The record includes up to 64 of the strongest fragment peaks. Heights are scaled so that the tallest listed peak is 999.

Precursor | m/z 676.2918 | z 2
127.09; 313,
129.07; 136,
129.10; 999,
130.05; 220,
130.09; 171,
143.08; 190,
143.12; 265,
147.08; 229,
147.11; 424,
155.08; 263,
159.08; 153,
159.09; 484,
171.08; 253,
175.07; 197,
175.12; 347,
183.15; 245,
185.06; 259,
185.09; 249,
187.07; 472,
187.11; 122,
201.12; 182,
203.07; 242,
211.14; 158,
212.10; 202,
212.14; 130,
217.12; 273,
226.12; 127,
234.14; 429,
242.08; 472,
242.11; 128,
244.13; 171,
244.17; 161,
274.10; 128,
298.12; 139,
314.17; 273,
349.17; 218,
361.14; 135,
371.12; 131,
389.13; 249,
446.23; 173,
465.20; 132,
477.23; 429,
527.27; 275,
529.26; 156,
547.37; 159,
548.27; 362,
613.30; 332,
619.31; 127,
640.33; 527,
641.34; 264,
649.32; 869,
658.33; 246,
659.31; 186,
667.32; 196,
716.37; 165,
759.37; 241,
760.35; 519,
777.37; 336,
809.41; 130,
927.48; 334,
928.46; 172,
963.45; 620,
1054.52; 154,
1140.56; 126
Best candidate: DSGEWQTAGADSK
Reliability: confident
PTMs: none
Theoretical neutral mass: 1350.5688 Da
Error: +0.2 ppm
Bond coverage: 9 of 12
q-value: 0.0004
Source protein: Ntf2 and rrm domain containing protein (SEUCBS140593_000300, A0ABP0ANN9)
Position in protein: 355-367
Precursor neutral mass: 1350.569 Da
Order not shown by the fragments: D1-S2, G3-E4, G9-A10
What each peak is: {"y1": 147.11, "y2": 234.14, "y3": 349.17, "y5": 477.23, "y6": 548.27, "y7": 649.32, "y8": 777.37, "y9": 963.45, "b2": 203.07, "b4": 389.13, "y1-H2O": 129.10, "y1-NH3": 130.09, "y2-NH3": 217.12, "y8-H2O": 759.37, "y8-NH3": 760.35, "b2-H2O": 185.06, "b3-H2O": 242.08, "b4-H2O": 371.12, "a2": 175.07, "a4": 361.14, "internal AG": 129.07, "internal GE-CO": 159.08, "internal GE": 187.07, "internal SGE": 274.10, "Imm-W": 159.09}

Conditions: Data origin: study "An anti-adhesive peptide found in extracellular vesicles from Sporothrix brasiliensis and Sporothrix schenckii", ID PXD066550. Derived from Sporothrix sp. The proteins had been digested by trypsin. The mass spectrometer used was Orbitrap Exploris 480, with HCD as the fragmentation method.